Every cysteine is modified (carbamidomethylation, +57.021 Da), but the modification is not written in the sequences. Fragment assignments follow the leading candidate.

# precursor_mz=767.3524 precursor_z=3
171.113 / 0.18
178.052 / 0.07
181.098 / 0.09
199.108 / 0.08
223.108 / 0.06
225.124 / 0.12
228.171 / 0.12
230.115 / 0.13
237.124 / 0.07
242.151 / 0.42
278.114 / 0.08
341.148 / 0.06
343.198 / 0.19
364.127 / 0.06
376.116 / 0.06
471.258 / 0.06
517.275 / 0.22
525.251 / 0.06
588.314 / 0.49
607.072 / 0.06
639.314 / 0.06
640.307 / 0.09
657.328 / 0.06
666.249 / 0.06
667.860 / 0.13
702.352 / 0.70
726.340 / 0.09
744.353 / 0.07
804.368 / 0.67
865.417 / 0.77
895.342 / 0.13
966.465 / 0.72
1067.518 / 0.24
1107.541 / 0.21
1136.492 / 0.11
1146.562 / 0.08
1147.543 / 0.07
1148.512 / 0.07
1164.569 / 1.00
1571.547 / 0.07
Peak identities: 517.28 -> y4, 588.31 -> y5, 702.35 -> y6, 865.42 -> y7, 966.47 -> y8, 1067.52 -> y9, 1164.57 -> y10, 640.31 -> y11^2, 242.15 -> b2, 343.20 -> b3, 471.26 -> b5, 657.33 -> b7, 744.35 -> b8, 1136.49 -> b11, 525.25 -> y9-H2O^2, 1146.56 -> y10-H2O, 1147.54 -> y10-NH3, 225.12 -> b2-NH3, 639.31 -> b7-H2O, 726.34 -> b8-H2O, 171.11 -> int(PT-CO), 181.10 -> int(PT-H2O), 199.11 -> int(PT), 230.12 -> int(QT), 278.11 -> int(YN)
Proposed peptide: LQTGAGESYNDPTTYNANQQK
Reliability: confident, 99%
Modified residues: none
Elemental formula: C96H146N28O38
Theoretical neutral mass: 2299.0353 Da
Mass error: +0.0 ppm
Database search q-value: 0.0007
Species: Flavobacterium johnsoniae
Measured neutral mass: 2299.035 Da
Residues the ladder does not order: L1-Q2, G4-A5, G6-E7, Y9-N10, N18-K21

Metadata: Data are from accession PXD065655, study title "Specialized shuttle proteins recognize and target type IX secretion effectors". Species of origin: Flavobacterium johnsoniae. The sample: strain: CJ1827 (streptomycin-resistant derivative of ATCC 17061); material: cell lysate; medium: Casitone Yeast Extract (CYE); extract: anti-GFP co-immunoprecipitation after DSSO cross-linking. Enzyme used for proteolysis: trypsin. Note that the instrument was Q Exactive Plus. Fragment peaks have been charge-reduced to 1+ wherever their charge could be determined.